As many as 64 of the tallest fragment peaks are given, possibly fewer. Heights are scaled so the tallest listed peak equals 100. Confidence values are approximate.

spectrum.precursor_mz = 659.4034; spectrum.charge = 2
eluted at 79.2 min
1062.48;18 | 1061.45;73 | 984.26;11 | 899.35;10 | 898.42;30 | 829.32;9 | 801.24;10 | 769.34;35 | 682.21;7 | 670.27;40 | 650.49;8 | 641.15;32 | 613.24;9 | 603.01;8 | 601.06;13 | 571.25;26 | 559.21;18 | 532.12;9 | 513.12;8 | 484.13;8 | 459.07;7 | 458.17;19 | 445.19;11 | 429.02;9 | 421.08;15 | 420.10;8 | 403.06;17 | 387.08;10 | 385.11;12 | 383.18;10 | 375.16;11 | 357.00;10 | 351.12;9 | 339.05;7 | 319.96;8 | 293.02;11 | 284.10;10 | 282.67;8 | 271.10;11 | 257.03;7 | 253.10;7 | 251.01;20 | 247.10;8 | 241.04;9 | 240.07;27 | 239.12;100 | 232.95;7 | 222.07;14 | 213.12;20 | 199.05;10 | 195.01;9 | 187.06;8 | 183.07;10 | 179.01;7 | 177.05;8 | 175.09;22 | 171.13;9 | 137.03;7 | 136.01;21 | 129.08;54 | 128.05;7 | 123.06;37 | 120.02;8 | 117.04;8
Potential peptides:
1. QKYEVVLAVLR, 0.99
PTMs: none
Calculated mass: 1316.7816 Da
Precursor mass error: +8.1 ppm
Matched intensity: 47%
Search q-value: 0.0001
Precursor neutral mass: 1316.792 Da
Order not shown by the fragments: Q1-K2, V9-L10
Interpreted peaks:
- Imm-Y, 136.01
- y1+, 175.09
- b2-H2O+, 239.12
- b2+, 257.03
- y2-NH3+, 271.10
- y7++, 385.11
- y3+, 387.08
- b3-NH3+, 403.06
- b3+, 420.10
- y4+, 458.17
- y4+ M+1, 459.07
- b4-NH3+, 532.12
- y5+, 571.25
- parent-H2O++, 650.49
- y6+, 670.27
- y7+, 769.34
- y8+, 898.42
- y8+ M+1, 899.35
- y9+, 1061.45
- y9+ M+1, 1062.48

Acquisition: The study's record names Vibrio cholerae O1 biovar El Tor str. N16961 and Vibrio phage ICP1_2006_E. Sample details: strain: ICP1_2006_Dha_E deltaCRISPR deltacas2-3; material: purified ICP1 virions; genotype: PLE-negative host; treatment: infection with ICP1_2006_Dha_E deltaCRISPR deltacas2-3 at MOI 2.5. Digestion: trypsin. Fragmentation: HCD; instrument: Orbitrap Fusion Lumos. Fragments were measured at unit resolution, so match them within 0.5 m/z.